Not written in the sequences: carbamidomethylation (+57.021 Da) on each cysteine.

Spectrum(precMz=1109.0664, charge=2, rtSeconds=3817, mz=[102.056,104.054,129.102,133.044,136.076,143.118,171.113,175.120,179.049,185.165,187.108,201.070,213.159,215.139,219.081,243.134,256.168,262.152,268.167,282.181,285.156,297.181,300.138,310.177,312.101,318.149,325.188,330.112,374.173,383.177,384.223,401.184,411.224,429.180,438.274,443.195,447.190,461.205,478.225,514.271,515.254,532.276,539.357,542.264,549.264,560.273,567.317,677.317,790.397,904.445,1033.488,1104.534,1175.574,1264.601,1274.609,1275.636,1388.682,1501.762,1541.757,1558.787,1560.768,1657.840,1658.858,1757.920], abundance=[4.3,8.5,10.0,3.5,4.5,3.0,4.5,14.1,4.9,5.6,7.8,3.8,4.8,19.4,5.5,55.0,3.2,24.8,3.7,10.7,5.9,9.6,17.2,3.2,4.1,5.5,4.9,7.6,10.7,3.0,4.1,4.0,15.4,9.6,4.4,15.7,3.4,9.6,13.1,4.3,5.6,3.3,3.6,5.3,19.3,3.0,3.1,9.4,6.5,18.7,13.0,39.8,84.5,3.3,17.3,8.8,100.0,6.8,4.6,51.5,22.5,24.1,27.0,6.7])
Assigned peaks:
| m/z | ion |
|---|---|
| 175.120 | y(1) +R |
| 262.152 | y(2) +S |
| 478.225 | y(4) +SE |
| 549.264 | y(5) +A |
| 677.317 | y(6) +Q |
| 790.397 | y(7) +L |
| 904.445 | y(8) +N |
| 1033.488 | y(9) +E |
| 1104.534 | y(10) +A |
| 1175.574 | y(11) +A |
| 1274.609 | y(12) +V |
| 1388.682 | y(13) +N |
| 1501.762 | y(14) +I |
| 1558.787 | y(15) +G |
| 1657.840 | y(16) +V |
| 243.134 | b(2) +LE |
| 374.173 | b(3) +M |
| 461.205 | b(4) +S |
| 560.273 | b(5) +V |
| 1541.757 | y(15)-NH3 |
| 443.195 | b(4)-H2O |
| 542.264 | b(5)-H2O |
| 215.139 | a(2) |
| 532.276 | a(5) |
| 143.118 | int. GI-CO |
| 171.113 | int. GI |
| 187.108 | int. SV |
| 201.070 | int. MS-H2O |
| 219.081 | int. MS |
| 285.156 | int. GIN |
| 300.138 | int. MSV-H2O |
| 318.149 | int. MSV |
| 384.223 | int. VGIN |
| 447.190 | int. EMSV |
| 102.056 | imm E |
| 104.054 | imm M |
| 1658.858 | y(16) M+1 |
Proposed sequence: LEMSVVGINVAAENLQASESR
Est. probability: 99%
Other contenders: -
Modifications: none; Molecular formula: C92H157N27O34S; Share of listed intensity explained: 79%; Source protein: Flagellin (HMPREF9195_01236, A0AA87NQR5); Protein positions: 224-244; Precursor neutral mass: 2216.118 Da; Stretches of unproven order: L1-E2, S18-E19

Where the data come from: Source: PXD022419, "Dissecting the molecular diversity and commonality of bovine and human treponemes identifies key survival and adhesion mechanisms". Enzyme: trypsin. Acquisition was done on Q Exactive.